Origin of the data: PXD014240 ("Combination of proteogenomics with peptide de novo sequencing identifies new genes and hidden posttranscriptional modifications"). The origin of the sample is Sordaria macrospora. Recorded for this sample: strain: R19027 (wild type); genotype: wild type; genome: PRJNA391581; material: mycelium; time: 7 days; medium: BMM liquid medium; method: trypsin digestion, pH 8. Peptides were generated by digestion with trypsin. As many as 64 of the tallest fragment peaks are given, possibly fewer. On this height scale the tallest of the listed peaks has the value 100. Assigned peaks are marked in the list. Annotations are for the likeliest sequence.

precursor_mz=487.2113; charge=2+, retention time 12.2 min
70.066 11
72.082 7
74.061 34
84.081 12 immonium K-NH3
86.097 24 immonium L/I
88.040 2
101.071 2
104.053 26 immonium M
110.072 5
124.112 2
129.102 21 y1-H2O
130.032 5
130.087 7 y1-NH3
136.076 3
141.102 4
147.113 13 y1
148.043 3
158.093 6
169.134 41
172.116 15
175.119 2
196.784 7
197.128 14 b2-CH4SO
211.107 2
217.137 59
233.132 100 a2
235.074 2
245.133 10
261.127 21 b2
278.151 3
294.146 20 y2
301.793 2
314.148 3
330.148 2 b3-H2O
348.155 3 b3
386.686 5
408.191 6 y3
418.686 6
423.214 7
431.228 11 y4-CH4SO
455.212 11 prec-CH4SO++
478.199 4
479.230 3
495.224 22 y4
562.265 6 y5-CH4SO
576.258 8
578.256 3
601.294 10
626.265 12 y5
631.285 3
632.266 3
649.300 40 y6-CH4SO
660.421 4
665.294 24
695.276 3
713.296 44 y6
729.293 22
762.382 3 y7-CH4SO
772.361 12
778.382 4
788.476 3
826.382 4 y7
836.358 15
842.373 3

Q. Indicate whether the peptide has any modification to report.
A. Yes. On the peptide: oxidation on M1 and oxidation on M7.

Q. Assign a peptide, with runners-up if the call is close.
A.
1) M[Oxidation]LSMSNM[Oxidation]K (confident, 99%)

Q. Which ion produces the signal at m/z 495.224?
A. m/z 495.224 is labelled y4, which refers to the last 4 residues (SNMK), charge 1+.

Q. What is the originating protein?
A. GTP cyclohydrolase II (SMACR_07018, A0A8S8ZCW7), residues 457 to 464.